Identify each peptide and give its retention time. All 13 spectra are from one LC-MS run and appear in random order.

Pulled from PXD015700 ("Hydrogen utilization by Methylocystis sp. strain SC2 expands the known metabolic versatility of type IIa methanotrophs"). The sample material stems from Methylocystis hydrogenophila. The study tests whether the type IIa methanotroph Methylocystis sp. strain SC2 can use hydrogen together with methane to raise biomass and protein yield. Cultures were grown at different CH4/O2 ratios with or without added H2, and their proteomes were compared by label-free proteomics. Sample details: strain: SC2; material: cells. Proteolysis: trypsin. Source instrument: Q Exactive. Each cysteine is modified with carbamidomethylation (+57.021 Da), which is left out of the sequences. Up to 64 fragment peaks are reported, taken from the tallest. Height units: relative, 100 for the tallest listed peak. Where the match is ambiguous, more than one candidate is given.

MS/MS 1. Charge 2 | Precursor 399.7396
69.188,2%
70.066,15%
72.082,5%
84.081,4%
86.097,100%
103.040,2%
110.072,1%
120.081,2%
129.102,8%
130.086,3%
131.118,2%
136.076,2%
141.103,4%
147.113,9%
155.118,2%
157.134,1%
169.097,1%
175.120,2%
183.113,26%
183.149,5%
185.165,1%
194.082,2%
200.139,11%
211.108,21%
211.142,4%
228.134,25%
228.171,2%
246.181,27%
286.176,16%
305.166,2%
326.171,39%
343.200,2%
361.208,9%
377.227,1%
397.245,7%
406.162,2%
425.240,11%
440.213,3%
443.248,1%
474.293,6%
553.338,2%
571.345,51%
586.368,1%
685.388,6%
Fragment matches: 86.097 imm. L/I, 571.345 y(5), 326.171 internal-PLD, 246.181 y(2), 228.134 b(2), 211.108 b(2)-NH3, 286.176 y(5) 2+, 70.066 imm. P, 200.139 a(2), 425.240 internal-PLDV, 147.113 y(1), 361.208 y(3), 129.102 y(1)-H2O, 685.388 y(6), 474.293 y(4), 72.082 imm. V, 84.081 imm. K-NH3, 130.086 y(1)-NH3, 440.213 internal-NPLD, 228.171 y(2)-H2O, 553.338 y(5)-H2O, 343.200 y(6) 2+
Hits:
1. LNPLDVK (very high)
Recorded at 47.2 min

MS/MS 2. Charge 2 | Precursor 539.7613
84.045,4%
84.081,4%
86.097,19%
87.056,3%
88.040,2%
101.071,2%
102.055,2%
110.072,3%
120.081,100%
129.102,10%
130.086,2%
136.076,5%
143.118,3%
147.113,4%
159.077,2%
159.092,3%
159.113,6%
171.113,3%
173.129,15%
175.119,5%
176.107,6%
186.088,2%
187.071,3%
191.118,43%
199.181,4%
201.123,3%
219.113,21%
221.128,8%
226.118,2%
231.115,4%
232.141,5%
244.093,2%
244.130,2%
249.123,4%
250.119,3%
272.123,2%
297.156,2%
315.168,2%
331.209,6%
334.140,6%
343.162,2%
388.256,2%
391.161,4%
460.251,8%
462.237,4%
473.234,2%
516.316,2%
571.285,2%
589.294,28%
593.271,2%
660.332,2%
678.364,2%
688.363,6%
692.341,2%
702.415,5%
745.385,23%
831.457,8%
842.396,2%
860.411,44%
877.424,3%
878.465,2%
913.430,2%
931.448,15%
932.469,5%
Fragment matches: 120.081 imm. F, 860.411 y(8), 191.118 a(2), 589.294 y(5), 745.385 y(7), 219.113 b(2), 931.448 y(9), 460.251 y(4), 334.140 b(3), 331.209 y(3), 688.363 y(6), 175.119 y(1), 232.141 y(2), 391.161 b(4), 84.045 imm. E-H2O, 187.071 internal-AD, 272.123 internal-DGV, 102.055 imm. E, 842.396 y(8)-H2O, 571.285 y(5)-H2O, 913.430 y(9)-H2O, 159.077 internal-AD-CO, 244.093 internal-ADG, 343.162 internal-ADGV, 88.040 imm. D
Hits:
1. FADGVEEVGR (very high)
Probable second peptide in the scan: FTESVQAAVK, charge 2, m/z 540.29; its peaks: 147.113 y(1), 249.123 b(2), 388.256 y(4), 516.316 y(5), 702.415 y(7), 831.457 y(8)
Recorded at 38.4 min

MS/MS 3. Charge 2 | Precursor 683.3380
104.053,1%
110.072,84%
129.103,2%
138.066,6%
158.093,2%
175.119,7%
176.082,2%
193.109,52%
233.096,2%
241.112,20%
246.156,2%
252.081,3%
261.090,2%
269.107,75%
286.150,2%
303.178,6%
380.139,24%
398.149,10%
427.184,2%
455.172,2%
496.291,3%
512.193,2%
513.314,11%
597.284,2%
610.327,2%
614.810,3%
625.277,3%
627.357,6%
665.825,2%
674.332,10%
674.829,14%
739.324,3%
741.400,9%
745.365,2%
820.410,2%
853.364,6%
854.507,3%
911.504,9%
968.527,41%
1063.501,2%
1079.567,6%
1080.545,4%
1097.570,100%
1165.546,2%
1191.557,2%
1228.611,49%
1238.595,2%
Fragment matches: 1097.570 y(11), 110.072 imm. H, 269.107 b(2), 1228.611 y(12), 968.527 y(10), 380.139 b(3)-H2O, 241.112 a(2), 674.829 precursor-NH3 2+, 513.314 y(5), 674.332 precursor-H2O 2+, 398.149 b(3), 741.400 y(7), 911.504 y(9), 175.119 y(1), 303.178 y(3), 853.364 b(8), 627.357 y(6), 1079.567 y(11)-H2O, 1080.545 y(11)-NH3, 625.277 b(6), 739.324 b(7), 614.810 y(12) 2+, 496.291 y(5)-NH3, 233.096 internal-ME-CO, 455.172 b(4), 1063.501 b(10), 427.184 b(8) 2+, 597.284 a(6), 610.327 y(6)-NH3, 246.156 y(2), 286.150 y(3)-NH3, 1191.557 b(12), 158.093 y(1)-NH3, 512.193 b(5), 261.090 internal-ME, 104.053 imm. M
Hits:
1. HMEGGLNNPLGAR (very high)
Recorded at 42.0 min

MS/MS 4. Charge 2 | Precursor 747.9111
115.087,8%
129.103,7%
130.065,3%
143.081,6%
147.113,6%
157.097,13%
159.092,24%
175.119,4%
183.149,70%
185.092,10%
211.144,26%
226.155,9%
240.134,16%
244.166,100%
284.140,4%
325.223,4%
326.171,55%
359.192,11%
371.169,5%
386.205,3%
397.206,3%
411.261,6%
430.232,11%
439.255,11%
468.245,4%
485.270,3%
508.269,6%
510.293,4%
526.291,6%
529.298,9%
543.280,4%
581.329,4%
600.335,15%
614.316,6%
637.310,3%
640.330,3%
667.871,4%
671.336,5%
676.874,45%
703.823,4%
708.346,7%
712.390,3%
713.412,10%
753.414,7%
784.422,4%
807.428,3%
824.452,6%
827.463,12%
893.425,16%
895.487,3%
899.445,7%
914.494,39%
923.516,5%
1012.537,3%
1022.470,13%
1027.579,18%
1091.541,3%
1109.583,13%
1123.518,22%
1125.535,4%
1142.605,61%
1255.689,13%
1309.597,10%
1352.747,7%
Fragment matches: 244.166 y(2), 183.149 internal-PI-CO, 1142.605 y(11), 326.171 internal-PID, 676.874 y(13) 2+, 914.494 y(9), 211.144 internal-PI, 1027.579 y(10), 240.134 b(3), 600.335 y(6), 1255.689 y(12), 827.463 y(8), 439.255 internal-PIDL, 430.232 y(4), 359.192 y(3), 713.412 y(7), 226.155 y(2)-H2O, 529.298 y(5), 115.087 a(2), 1352.747 y(13), 129.103 y(1)-H2O, 147.113 y(1), 143.081 b(2), 526.291 internal-PIDLS, 667.871 y(13)-H2O 2+, 468.245 b(5), 581.329 b(6), 386.205 internal-SNLA, 640.330 internal-PIDLSN, 397.206 internal-APID, 895.487 b(9), 712.390 y(14) 2+
Hits:
1. AAPIDLSNLAVADPK (very high)
Recorded at 78.0 min

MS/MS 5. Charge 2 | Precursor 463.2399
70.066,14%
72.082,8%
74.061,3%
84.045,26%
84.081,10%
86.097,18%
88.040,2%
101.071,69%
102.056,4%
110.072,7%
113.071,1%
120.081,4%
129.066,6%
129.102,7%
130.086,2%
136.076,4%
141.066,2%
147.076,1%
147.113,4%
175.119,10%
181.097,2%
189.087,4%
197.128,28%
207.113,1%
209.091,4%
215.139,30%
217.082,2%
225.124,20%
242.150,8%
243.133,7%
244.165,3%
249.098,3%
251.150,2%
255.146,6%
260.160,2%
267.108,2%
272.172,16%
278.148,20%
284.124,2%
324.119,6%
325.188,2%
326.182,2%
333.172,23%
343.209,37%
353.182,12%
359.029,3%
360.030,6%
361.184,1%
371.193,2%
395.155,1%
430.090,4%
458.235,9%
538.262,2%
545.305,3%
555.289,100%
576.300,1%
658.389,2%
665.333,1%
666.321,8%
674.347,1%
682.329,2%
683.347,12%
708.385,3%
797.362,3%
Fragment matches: 555.289 y(5), 101.071 imm. Q, 343.209 y(3), 215.139 a(2), 84.045 imm. E-H2O, 333.172 y(6)-H2O 2+, 225.124 b(2)-H2O, 278.148 y(5) 2+, 86.097 imm. L/I, 272.172 y(2), 70.066 imm. P, 353.182 b(3)-H2O, 683.347 y(6), 175.119 y(1), 458.235 y(4), 242.150 internal-LQ, 666.321 y(6)-NH3, 243.133 b(2), 255.146 y(2)-NH3, 102.056 a(1), 538.262 y(5)-NH3, 284.124 internal-PDA, 371.193 b(3), 88.040 imm. D, 326.182 y(3)-NH3, 665.333 y(6)-H2O
Hits:
1. ELQPDAPR (very high)
Recorded at 22.7 min

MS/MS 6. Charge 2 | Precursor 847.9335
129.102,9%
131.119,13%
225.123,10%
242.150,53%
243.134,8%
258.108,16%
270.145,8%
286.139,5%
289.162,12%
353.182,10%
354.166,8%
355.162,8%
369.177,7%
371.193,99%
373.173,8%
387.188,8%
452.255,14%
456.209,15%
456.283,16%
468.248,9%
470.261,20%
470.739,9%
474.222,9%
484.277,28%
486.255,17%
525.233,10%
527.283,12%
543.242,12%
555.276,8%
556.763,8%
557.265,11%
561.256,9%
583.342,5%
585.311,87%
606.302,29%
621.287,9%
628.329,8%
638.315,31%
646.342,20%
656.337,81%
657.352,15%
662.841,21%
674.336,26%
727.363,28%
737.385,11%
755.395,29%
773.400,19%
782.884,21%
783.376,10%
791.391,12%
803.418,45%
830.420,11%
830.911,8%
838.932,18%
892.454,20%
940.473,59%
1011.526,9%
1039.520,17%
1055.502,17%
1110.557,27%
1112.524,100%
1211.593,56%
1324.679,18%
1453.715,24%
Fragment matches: 1112.524 y(11), 371.193 b(3), 585.311 y(6), 940.473 y(9), 1211.593 y(12), 242.150 b(2), 803.418 y(8), 755.395 b(7), 606.302 y(12) 2+, 484.277 b(4), 727.363 y(14) 2+, 1110.557 b(10), 1453.715 y(14), 782.884 y(15)-NH3 2+, 662.841 y(13) 2+, 470.261 internal-QEIV, 892.454 b(8), 1324.679 y(13), 838.932 precursor-H2O 2+, 1055.502 y(10), 1039.520 b(9), 456.283 a(4), 258.108 internal-QE, 289.162 y(3), 791.391 y(15) 2+, 737.385 b(7)-H2O, 557.265 y(11) 2+ 13C, 225.123 b(2)-NH3, 353.182 b(3)-H2O, 470.739 y(9) 2+, 1011.526 a(9), 556.763 y(11) 2+, 243.134 internal-EI, 354.166 b(3)-NH3, 583.342 b(5)
Hits:
1. IQEIVGDHFAPAQGGR (very high)
Recorded at 49.0 min

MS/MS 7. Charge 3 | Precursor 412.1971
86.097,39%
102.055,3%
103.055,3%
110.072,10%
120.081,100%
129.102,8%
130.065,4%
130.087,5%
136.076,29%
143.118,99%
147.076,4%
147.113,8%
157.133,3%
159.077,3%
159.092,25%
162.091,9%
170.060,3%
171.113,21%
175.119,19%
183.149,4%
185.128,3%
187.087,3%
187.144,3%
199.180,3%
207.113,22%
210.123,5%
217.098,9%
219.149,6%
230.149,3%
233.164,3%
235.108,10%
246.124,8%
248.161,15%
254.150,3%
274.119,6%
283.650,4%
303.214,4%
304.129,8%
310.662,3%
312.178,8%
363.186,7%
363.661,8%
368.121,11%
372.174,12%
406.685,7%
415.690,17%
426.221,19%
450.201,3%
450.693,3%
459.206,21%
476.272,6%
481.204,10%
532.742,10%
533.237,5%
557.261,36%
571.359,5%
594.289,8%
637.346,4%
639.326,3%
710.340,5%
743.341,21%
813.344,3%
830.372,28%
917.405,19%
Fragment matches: 120.081 imm. F, 143.118 a(2), 557.261 y(4), 830.372 y(6), 159.092 imm. W, 207.113 internal-FS-CO, 459.206 y(7) 2+, 743.341 y(5), 171.113 b(2), 426.221 y(3), 175.119 y(1), 917.405 y(7), 415.690 y(6) 2+, 372.174 y(5) 2+, 235.108 internal-FS, 110.072 imm. H, 532.742 y(8) 2+, 217.098 internal-FS-H2O, 246.124 internal-SW-CO, 363.661 y(5)-NH3 2+, 312.178 y(2), 406.685 y(6)-H2O 2+, 274.119 internal-SW, 450.201 y(7)-H2O 2+, 450.693 y(7)-NH3 2+, 813.344 y(6)-NH3
Hits:
1. AVFSSWMNHR (very high)
Recorded at 56.2 min

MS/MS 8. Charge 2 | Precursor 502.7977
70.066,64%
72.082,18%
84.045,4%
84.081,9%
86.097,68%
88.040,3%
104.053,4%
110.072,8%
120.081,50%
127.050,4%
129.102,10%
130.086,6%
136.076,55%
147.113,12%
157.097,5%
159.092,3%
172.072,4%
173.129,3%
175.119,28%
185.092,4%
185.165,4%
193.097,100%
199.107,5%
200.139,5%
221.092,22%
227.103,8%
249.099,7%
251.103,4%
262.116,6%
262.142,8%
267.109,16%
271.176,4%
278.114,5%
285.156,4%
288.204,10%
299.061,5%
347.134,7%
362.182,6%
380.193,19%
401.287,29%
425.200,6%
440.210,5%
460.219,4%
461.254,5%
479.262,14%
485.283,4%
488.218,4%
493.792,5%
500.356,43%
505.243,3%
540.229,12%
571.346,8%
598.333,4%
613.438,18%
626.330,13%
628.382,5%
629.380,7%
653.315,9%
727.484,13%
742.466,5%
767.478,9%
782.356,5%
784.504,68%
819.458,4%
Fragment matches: 193.097 a(2), 86.097 imm. L/I, 784.504 y(7), 136.076 imm. Y, 500.356 y(4), 401.287 y(3), 175.119 y(1), 221.092 b(2), 613.438 y(5), 72.082 imm. V, 727.484 y(6), 288.204 y(2), 767.478 y(7)-NH3, 278.114 b(3), 493.792 precursor-H2O 2+, 172.072 internal-GN, 285.156 internal-GNL, 271.176 y(2)-NH3, 488.218 b(5)-NH3, 505.243 b(5)
Hits:
1. GYGNLVLIR (very high)
Probable second peptide in the scan: EHIVFPEIDYDK, charge 3, m/z 502.25; its peaks: 147.113 y(1), 262.142 y(2), 267.109 b(2), 380.193 b(3), 425.200 y(3), 479.262 b(4), 540.229 y(4), 626.330 b(5), 653.315 y(5), 782.356 y(6)
Recorded at 69.1 min

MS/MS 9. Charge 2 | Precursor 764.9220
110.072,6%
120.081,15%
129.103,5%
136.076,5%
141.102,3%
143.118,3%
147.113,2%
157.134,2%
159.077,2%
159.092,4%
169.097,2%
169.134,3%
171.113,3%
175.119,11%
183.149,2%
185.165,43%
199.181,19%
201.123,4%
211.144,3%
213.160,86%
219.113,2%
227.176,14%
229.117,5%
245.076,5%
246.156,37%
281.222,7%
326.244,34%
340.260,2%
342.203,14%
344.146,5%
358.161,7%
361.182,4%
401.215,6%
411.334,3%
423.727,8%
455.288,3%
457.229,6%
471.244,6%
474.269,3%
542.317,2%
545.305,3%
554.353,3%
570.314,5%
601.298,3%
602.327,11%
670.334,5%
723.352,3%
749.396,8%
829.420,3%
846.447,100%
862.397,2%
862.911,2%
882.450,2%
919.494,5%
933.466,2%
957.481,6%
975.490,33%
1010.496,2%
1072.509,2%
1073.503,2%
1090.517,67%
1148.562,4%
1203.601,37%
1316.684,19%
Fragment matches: 846.447 y(8), 213.160 b(2), 1090.517 y(10), 185.165 a(2), 246.156 y(2), 1203.601 y(11), 326.244 b(3), 975.490 y(9), 1316.684 y(12), 199.181 internal-LL-CO, 120.081 imm. F, 227.176 internal-LL, 342.203 internal-LLD, 175.119 y(1), 602.327 y(6), 749.396 y(7), 423.727 y(8) 2+, 358.161 internal-LDE, 471.244 internal-LLDE, 957.481 y(9)-H2O, 245.076 internal-DE, 229.117 internal-LD, 201.123 internal-LD-CO, 361.182 y(3), 474.269 y(4), 545.305 y(5), 601.298 internal-PFGALD, 554.353 b(5), 829.420 y(8)-NH3, 455.288 internal-LLLD, 1073.503 y(10)-H2O 13C, 340.260 internal-LLL, 1072.509 y(10)-H2O
Hits:
1. VLLLDEPFGALDAR (very high)
Recorded at 101.7 min

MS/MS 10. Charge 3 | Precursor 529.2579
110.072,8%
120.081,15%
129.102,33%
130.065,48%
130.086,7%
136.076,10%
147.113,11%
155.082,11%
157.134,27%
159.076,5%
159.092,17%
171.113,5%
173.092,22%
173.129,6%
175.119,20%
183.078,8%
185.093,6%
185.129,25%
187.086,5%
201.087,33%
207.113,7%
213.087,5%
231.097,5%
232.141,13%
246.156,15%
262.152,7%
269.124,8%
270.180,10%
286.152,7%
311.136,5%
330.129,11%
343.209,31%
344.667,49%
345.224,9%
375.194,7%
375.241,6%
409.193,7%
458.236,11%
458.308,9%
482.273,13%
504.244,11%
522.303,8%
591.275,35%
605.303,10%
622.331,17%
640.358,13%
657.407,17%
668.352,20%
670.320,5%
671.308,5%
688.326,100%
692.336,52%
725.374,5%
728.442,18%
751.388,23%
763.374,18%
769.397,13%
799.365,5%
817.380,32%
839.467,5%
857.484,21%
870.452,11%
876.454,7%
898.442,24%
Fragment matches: 688.326 y(6), 344.667 y(6) 2+, 591.275 y(5), 898.442 b(7), 751.388 b(6)-H2O, 175.119 y(1), 668.352 b(5), 159.092 imm. W, 246.156 y(2), 482.273 b(4), 769.397 b(6), 640.358 a(5), 870.452 a(7), 504.244 y(4), 269.124 b(2)-NH3, 286.152 b(2), 409.193 y(7) 2+, 185.093 internal-PS, 213.087 internal-TE-H2O, 231.097 internal-TE, 799.365 y(7)-H2O, 670.320 y(6)-H2O
Hits:
1. ERPVWTEPSEEAR (very high)
Probable second peptide in the scan: AEEAQALIGR, charge 2, m/z 529.28; its peaks: 201.087 b(2), 232.141 y(2), 330.129 b(3), 345.224 y(3), 458.308 y(4), 657.407 y(6), 728.442 y(7), 857.484 y(8)
Recorded at 39.4 min

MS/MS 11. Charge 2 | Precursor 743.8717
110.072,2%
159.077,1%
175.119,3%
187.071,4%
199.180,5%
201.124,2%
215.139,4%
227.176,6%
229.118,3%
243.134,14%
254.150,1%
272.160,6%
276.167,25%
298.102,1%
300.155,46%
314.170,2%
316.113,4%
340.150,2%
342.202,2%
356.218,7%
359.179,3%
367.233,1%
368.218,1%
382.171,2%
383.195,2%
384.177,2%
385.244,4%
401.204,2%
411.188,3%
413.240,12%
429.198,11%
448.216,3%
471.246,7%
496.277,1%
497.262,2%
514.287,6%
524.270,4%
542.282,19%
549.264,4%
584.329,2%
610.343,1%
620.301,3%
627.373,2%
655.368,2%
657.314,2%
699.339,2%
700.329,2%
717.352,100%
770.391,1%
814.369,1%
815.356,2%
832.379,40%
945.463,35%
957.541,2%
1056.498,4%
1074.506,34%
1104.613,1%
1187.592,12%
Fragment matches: 717.352 y(7), 300.155 b(3), 832.379 y(8), 945.463 y(9), 1074.506 y(10), 276.167 y(2), 542.282 b(5), 243.134 internal-LE, 413.240 b(4), 1187.592 y(11), 356.218 internal-ILE, 471.246 internal-DILE, 272.160 a(3), 514.287 a(5), 227.176 internal-IL, 199.180 internal-IL-CO, 385.244 a(4), 215.139 internal-LE-CO, 549.264 y(5), 524.270 b(5)-H2O, 187.071 b(2), 1056.498 y(10)-H2O, 359.179 y(7) 2+, 448.216 y(4), 620.301 y(6), 175.119 y(1), 229.118 internal-DI, 655.368 b(6), 627.373 a(6), 342.202 internal-DIL, 201.124 internal-DI-CO, 699.339 y(7)-H2O, 815.356 y(8)-NH3, 700.329 y(7)-NH3, 814.369 y(8)-H2O, 159.077 a(2), 770.391 b(7)
Hits:
1. ADILEIDPATGDTR (very high)
Recorded at 67.4 min

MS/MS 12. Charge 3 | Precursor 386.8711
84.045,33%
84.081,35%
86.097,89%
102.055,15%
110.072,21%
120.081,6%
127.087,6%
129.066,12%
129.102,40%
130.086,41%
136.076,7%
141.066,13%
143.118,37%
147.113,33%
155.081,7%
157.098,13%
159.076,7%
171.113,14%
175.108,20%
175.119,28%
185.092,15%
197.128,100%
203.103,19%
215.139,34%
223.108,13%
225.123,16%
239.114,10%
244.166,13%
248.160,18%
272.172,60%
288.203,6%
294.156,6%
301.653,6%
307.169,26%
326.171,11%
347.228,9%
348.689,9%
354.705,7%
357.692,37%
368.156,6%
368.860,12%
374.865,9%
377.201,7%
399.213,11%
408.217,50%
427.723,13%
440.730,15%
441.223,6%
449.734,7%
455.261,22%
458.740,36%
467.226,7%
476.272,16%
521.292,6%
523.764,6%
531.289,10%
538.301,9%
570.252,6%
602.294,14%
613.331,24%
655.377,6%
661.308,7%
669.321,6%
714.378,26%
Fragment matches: 86.097 imm. L/I, 408.217 y(7) 2+, 130.086 y(1)-NH3, 129.102 y(1)-H2O, 357.692 y(6) 2+, 458.740 y(8) 2+, 84.081 imm. K-NH3, 215.139 a(2), 84.045 imm. E-H2O, 147.113 y(1), 307.169 y(5) 2+, 714.378 y(6), 613.331 y(5), 110.072 imm. H, 175.108 internal-TT-CO, 203.103 internal-TT, 248.160 y(2), 476.272 y(4), 225.123 b(2)-H2O, 102.055 a(1), 185.092 internal-TT-H2O, 326.171 b(3)-H2O, 399.213 y(7)-H2O 2+, 239.114 internal-TH, 348.689 y(6)-H2O 2+, 347.228 y(3), 467.226 internal-THEV, 449.734 y(8)-H2O 2+, 368.156 internal-THE
Hits:
1. ELTTTHEVTK (very high)
Recorded at 16.4 min

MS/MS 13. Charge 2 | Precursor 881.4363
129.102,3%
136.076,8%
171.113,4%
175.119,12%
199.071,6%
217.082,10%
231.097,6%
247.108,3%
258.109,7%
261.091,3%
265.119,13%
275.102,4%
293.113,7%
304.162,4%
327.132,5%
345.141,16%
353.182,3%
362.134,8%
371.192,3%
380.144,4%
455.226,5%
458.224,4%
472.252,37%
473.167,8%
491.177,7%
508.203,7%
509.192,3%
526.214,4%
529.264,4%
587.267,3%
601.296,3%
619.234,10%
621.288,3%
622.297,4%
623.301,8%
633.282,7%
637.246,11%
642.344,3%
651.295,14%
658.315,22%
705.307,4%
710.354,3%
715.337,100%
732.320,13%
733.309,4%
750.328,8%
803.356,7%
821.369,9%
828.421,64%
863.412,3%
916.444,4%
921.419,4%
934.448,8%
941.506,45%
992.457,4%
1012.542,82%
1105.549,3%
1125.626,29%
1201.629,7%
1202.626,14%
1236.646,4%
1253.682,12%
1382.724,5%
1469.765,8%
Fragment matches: 715.337 y(7), 1012.542 y(10), 828.421 y(8), 941.506 y(9), 472.252 y(4), 1125.626 y(11), 658.315 y(6), 345.141 internal-SEQ, 265.119 a(2), 732.320 b(6)-H2O, 1253.682 y(12), 175.119 y(1), 637.246 b(5), 217.082 internal-SE, 619.234 b(5)-H2O, 821.369 b(7), 362.134 b(3)-H2O, 136.076 imm. Y, 750.328 b(6), 1469.765 y(14), 934.448 b(8), 803.356 b(7)-H2O, 258.109 internal-EQ, 491.177 b(4)-H2O, 293.113 b(2), 508.203 internal-YSEQ, 199.071 internal-SE-H2O, 455.226 y(4)-NH3, 327.132 internal-SEQ-H2O, 1382.724 y(13), 380.144 b(3), 304.162 y(2), 275.102 b(2)-H2O, 171.113 internal-LG, 458.224 internal-SEQI, 733.309 b(6)-NH3, 916.444 b(8)-H2O, 601.296 y(5), 371.192 internal-EQI, 509.192 b(4), 353.182 internal-EQI-H2O
Hits:
1. EYSEQIALLGGEPAER (very high)
Recorded at 69.9 min